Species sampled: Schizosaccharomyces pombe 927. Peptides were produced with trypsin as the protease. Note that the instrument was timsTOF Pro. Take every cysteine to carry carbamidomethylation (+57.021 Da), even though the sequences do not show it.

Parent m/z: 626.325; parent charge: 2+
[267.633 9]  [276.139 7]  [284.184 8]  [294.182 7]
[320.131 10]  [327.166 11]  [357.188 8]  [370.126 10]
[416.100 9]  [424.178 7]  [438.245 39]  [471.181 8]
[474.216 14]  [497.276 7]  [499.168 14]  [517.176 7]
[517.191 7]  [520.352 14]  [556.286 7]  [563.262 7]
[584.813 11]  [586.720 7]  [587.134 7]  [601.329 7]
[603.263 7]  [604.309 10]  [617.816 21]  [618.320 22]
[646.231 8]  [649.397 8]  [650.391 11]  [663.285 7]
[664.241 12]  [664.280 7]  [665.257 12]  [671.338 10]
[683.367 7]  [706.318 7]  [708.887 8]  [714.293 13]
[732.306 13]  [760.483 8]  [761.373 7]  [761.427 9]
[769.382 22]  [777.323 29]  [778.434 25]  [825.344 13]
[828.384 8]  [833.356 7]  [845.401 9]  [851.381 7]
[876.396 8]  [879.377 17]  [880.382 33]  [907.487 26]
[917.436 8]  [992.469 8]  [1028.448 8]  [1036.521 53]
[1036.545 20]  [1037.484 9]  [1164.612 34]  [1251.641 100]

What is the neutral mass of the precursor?
Using (m/z − 1.00728) × 2, the mass is 1250.635 Da.

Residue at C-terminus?
Lysine, symbol K.

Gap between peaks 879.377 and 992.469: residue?
Observed difference: 113.092. Matching residue: leucine or isoleucine (L/I). Residue mass: 113.084.

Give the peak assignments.
520.35 -> y4; 649.40 -> y5; 778.43 -> y6; 907.49 -> y7; 1036.52 -> y8; 1164.61 -> y9; 474.22 -> b4; 603.26 -> b5; 732.31 -> b6; 879.38 -> b7; 992.47 -> b8; 327.17 -> b3-H2O; 714.29 -> b6-H2O; 851.38 -> a7; 617.82 -> precursor-NH3++; 517.18 -> internal-EEEE; 618.32 -> precursor-NH3++ isotope

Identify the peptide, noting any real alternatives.
SKEEEEFILK (prob. 99%)

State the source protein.
ATP synthase subunit K, mitochondrial (atp19, C6Y4A3), residues 53 to 62.

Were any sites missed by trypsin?
1; cleavage was missed after K2.

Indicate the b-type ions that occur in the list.
b4, b5, b6, b7 and b8.